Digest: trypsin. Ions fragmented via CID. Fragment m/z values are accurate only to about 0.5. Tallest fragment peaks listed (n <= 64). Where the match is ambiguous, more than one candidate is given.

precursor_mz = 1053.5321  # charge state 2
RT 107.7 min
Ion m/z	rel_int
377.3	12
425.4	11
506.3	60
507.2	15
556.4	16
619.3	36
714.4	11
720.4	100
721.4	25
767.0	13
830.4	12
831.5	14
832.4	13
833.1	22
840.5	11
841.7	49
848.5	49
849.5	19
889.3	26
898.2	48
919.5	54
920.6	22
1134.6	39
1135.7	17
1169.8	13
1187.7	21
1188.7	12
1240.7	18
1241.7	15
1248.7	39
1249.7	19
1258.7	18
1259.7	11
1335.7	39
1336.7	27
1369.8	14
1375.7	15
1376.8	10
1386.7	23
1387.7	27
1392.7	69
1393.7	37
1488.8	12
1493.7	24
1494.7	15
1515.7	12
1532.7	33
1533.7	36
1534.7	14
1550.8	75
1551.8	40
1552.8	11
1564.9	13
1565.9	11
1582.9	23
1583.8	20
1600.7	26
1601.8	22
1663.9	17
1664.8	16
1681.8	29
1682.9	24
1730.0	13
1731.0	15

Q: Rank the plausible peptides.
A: VVLIMGTGSNNTAQTIEDSR (99%)

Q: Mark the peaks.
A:
377.3,y3
425.4,b4
506.3,y4
507.2,y4 iso1
556.4,b5
619.3,y5
714.4,b7
720.4,y6
721.4,y6 iso1
767.0,y15-H2O++
830.4,y7-H2O
831.5,y7-NH3
840.5,b9-H2O
841.7,y16++
848.5,y7
849.5,y7 iso1
898.2,y17++
919.5,y8
920.6,y8 iso1
1134.6,y10
1135.7,y10 iso1
1187.7,b12
1188.7,b12 iso1
1240.7,b13-H2O
1248.7,y11
1249.7,y11 iso1
1258.7,b13
1259.7,b13 iso1
1335.7,y12
1336.7,y12 iso1
1369.8,b14-NH3
1375.7,y13-NH3
1376.8,y13-NH3 iso1
1386.7,b14
1392.7,y13
1393.7,y13 iso1
1493.7,y14
1494.7,y14 iso1
1533.7,y15-NH3
1534.7,y15-NH3 iso1
1550.8,y15
1551.8,y15 iso1
1582.9,b16-H2O
1583.8,b16-H2O iso1
1681.8,y16
1682.9,y16 iso1
1730.0,b17
1731.0,b17 iso1

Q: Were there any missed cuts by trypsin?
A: Zero.

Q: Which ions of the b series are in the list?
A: b4, b5, b7, b12, b13, b14 and b17.